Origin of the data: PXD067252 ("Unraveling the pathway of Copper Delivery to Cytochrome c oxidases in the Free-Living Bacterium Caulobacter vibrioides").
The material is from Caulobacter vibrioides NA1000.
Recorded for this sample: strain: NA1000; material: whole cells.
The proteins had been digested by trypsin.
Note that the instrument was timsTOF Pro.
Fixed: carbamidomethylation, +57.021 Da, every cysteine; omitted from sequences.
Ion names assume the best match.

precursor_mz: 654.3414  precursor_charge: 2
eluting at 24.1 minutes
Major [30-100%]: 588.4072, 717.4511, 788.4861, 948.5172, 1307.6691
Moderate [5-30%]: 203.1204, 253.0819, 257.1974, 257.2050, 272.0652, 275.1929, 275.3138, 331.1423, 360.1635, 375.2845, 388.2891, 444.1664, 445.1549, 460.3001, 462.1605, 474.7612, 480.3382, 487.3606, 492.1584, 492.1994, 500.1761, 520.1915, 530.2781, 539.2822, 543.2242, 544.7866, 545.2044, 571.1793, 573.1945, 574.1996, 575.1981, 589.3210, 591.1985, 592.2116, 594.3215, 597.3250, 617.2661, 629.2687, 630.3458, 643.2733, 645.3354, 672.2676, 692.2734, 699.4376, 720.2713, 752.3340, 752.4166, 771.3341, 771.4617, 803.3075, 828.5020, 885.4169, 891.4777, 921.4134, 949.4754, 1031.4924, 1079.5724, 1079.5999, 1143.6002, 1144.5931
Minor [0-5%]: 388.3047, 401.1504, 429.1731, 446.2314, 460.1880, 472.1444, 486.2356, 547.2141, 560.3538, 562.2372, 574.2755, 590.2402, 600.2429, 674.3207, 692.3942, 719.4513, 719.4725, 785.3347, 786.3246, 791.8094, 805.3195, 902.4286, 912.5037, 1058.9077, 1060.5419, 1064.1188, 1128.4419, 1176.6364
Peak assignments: p at 1307.6691; y5 at 588.4072; y6 at 717.4511; y8 at 948.5172; y7 at 788.4861; y9-18^2 at 530.2781; y8^2 at 474.7612; a2 at 203.1204; b3 at 360.1635; y9^2 at 539.2822; y2-18 at 257.1974; p-18^2 at 645.3354; b6 at 720.2713; b7-18 at 803.3075; y4 at 487.3606; y6-18 at 699.4376; b4 at 520.1915; a6 at 692.2734; y7-17 at 771.4617; y3 at 388.2891; internal VECA at 460.1880; y9-17 at 1060.5419; y10 at 1176.6364
Best hit: MVECAETVLKK
ID confidence: firm
Other candidates: none in contention
Mods: only the fixed ones | Chemical formula: C55H98N14O18S2 | Calculated mass: 1306.6625 Da | Mass error: +4.4 ppm | Intensity explained: 51% | Protein: Serine--tRNA ligase (serS, B8GX53) | Position in protein: 357-367 | Taxon: Caulobacter vibrioides | Precursor neutral mass: 1306.668 Da